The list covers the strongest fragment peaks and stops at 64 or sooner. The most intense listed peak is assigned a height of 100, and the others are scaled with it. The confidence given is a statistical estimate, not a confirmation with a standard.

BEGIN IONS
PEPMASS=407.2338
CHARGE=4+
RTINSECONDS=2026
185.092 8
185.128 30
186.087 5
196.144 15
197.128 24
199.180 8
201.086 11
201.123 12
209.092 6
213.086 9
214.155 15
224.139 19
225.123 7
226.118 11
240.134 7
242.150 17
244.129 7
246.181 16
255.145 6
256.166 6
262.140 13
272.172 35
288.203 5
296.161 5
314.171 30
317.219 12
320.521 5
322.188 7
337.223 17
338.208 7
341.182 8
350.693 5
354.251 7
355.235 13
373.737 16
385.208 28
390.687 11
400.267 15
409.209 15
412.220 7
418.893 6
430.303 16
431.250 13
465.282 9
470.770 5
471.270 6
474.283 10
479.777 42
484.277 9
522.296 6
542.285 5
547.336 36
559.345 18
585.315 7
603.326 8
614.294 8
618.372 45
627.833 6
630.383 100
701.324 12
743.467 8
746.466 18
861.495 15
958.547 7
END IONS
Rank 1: QLLQANPDKAFKPR
Match confidence: high
Runners-up: none in contention
PTMs: none | Error: +0.7 ppm | Protein's organism: Chlorobaculum tepidum | Order not fixed by the main ion series: Q1-L2, Q4-N6, P13-R14
Fragment ions: y_2 (272.172); y_3 (400.267); y_4 (547.336); y_5 (618.372); y_6 (746.466); y_6(2+) (373.737); y_7 (861.495); y_7(2+) (431.250); y_8 (958.547); y_8(2+) (479.777); b_2 (242.150); b_3 (355.235); y_2-NH3 (255.145); y_8-H2O(2+) (470.770); y_11-NH3(2+) (627.833); b_2-H2O (224.139); b_2-NH3 (225.123); b_3-H2O (337.223); b_3-NH3 (338.208); b_4-H2O (465.282); a_2 (214.155); internal PD-CO (185.092); internal AN (186.087); internal PD (213.086); internal DK (244.129); internal PDK (341.182); internal PDKA (412.220); y_8-H2O(2+) 13C (471.270)

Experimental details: This sample is of Chlorobaculum tepidum TLS origin. Experimental condition: material: extracellular sulfur globules; time: 20 hours post incubation. The sample was digested using trypsin. Fragment ions were generated by HCD.